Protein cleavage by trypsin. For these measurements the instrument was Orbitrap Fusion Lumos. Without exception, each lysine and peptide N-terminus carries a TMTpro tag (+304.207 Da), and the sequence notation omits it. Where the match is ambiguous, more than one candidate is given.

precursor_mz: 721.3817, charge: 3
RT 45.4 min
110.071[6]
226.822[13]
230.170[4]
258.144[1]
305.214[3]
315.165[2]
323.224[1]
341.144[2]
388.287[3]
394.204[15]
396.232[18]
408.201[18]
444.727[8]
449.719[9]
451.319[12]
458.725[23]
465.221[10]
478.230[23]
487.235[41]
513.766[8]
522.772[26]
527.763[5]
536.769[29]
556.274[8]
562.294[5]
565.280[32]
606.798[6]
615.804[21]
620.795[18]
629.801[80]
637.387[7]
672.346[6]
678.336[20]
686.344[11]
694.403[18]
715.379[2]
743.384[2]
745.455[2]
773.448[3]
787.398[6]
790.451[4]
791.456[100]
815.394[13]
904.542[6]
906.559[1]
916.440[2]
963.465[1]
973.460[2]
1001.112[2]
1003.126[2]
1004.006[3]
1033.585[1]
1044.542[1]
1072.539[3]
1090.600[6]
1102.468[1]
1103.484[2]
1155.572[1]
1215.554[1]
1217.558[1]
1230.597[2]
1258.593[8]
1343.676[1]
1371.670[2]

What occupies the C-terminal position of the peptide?
K, that is, lysine.

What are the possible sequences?
DNSGHTGVGEIPGGEK
Conf.: secure, 99%

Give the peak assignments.
immonium H 110.071; int. TGV 258.144; intact tag 305.214; int. TGVG 315.165; int. PGGE 341.144; y5^2+ 396.232; b5^2+ 408.201; b6-18^2+ 449.719; y1 451.319; b6^2+ 458.725; b7-18^2+ 478.230; b7^2+ 487.235; b8-18^2+ 527.763; b8^2+ 536.769; b9-18^2+ 556.274; b9^2+ 565.280; b10-18^2+ 620.795; b10^2+ 629.801; y3 637.387; b4 678.336; b11^2+ 686.344; y4 694.403; precursor-18^3+ 715.379; y5-18 773.448; a5 787.398; y5 791.456; b5 815.394; y6 904.542; b6 916.440; b7 973.460; y7 1033.585; a8 1044.542; b8 1072.539; y8 1090.600; a10 1230.597; b10 1258.593; a11 1343.676; b11 1371.670

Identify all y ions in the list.
y1, y3, y4, y5, y6, y7 and y8.

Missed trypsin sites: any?
Count: 0.

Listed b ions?
b4, b5, b6, b7, b8, b9, b10 and b11.